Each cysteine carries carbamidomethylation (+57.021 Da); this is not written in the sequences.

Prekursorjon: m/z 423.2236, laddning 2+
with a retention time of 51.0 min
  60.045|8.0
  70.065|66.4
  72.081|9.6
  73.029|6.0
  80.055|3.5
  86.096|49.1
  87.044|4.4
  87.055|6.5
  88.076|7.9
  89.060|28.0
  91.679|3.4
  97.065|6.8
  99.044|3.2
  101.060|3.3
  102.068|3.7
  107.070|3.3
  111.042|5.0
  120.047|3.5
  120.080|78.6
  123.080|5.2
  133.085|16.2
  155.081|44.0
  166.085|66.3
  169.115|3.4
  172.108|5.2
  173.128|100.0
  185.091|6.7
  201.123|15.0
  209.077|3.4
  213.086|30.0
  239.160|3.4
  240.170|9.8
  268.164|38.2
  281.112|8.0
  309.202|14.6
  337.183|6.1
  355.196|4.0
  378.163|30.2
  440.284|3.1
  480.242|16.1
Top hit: SLPGLPDF (confidence 0.98)
Calculated mass: 844.4331 Da
Intensity explained: 78%
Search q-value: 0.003
Annotated peaks: 60.045 [a1], 70.065 [imm. P], 86.096 [imm. L/I], 120.080 [imm. F], 155.081 [PG internal], 166.085 [y1], 173.128 [a2], 185.091 [PD-CO internal], 201.123 [b2], 213.086 [PD internal], 268.164 [LPG internal], 281.112 [y2], 337.183 [b4-H2O], 355.196 [b4], 378.163 [y3], 480.242 [PGLPD internal]

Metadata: The peptides result from digestion with trypsin. Frag. method: HCD.